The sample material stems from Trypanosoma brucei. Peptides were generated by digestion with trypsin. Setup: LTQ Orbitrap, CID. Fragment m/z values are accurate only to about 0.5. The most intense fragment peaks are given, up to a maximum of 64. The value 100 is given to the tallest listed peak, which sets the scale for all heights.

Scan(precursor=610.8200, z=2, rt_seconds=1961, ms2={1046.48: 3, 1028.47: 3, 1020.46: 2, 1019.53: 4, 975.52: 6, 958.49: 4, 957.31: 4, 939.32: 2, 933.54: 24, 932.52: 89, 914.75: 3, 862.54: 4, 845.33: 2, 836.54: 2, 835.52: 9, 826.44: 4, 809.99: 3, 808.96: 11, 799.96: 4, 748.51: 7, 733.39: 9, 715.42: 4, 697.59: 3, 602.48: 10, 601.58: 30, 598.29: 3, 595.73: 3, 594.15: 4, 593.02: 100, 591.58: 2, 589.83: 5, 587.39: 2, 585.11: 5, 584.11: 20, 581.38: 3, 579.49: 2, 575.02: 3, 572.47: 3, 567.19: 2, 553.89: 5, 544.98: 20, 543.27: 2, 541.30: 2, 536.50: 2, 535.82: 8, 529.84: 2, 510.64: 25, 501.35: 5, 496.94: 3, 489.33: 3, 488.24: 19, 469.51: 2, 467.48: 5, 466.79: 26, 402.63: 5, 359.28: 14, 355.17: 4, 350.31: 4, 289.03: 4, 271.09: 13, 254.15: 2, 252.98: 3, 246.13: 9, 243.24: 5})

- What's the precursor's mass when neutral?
  1219.625 Da, from (m/z − 1.00728) × 2.

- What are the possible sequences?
  GGSSPSFLEIAR [99%]

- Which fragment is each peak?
  y2 246.13
b4-H2O 271.09
y3 359.28
y8++ 466.79
y4 488.24
y4 iso1 489.33
y9++ 510.64
y10-H2O++ 544.98
y10++ 553.89
b8-H2O 715.42
b8 733.39
y6 748.51
y7 835.52
y7 iso1 836.54
b9 862.54
y8 932.52
y8 iso1 933.54
b10 975.52
y9 1019.53
y9 iso1 1020.46
b11-H2O 1028.47
b11 1046.48

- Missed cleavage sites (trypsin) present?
  No, none.

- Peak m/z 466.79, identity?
  m/z 466.79 is y8++: the last 8 residues (PSFLEIAR), charge 2+.

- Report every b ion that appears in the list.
  b8, b9, b10 and b11.